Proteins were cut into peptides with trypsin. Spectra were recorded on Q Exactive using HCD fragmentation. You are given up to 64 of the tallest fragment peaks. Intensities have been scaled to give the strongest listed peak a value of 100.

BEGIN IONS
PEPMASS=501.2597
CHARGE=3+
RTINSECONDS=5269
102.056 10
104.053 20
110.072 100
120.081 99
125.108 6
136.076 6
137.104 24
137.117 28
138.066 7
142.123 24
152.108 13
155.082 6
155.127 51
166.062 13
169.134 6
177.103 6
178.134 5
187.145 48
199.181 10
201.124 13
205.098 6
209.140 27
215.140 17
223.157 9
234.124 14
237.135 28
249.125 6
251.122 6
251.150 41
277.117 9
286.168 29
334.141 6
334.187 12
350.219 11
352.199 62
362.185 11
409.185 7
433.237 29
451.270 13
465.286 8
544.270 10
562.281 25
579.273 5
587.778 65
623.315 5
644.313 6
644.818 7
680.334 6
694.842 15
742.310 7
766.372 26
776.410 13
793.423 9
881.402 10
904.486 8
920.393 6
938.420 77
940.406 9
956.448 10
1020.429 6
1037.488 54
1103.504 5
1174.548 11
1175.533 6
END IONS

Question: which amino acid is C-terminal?
Lysine (K).

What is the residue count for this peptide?
Peptide length = 13 residues.

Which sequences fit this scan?
1. LTLHVGDGFEFMK(+8) - 0.99

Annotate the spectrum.
y1 +K(+8) 155.127, y2 +M 286.168, y3 +F 433.237, y4 +E 562.281, y6 +GF 766.372, y7 +D 881.402, y8 +G 938.420, y9 +V 1037.488, y10 +H 1174.548, y10++ 587.778, y12++ +TL 694.842, b2 +LT 215.140, b4 +LH 465.286, b8 793.423, y1-H2O 137.117, y4-H2O 544.270, a2 187.145, int GF-CO 177.103, int GF 205.098, int HV-CO 209.140, int LH-CO 223.157, int HV 237.135, int FE-CO 249.125, int LH 251.150, int FE 277.117, int GFE 334.141, int TLH-H2O 334.187, int LHV 350.219, int TLH 352.199, int HVGD 409.185, int TLHV 451.270, Imm-E 102.056, Imm-M 104.053, Imm-H 110.072, Imm-F 120.081

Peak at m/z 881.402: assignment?
The peak at m/z 881.402 is assigned to y7, which represents the last 7 residues (DGFEFMK), charge 1+.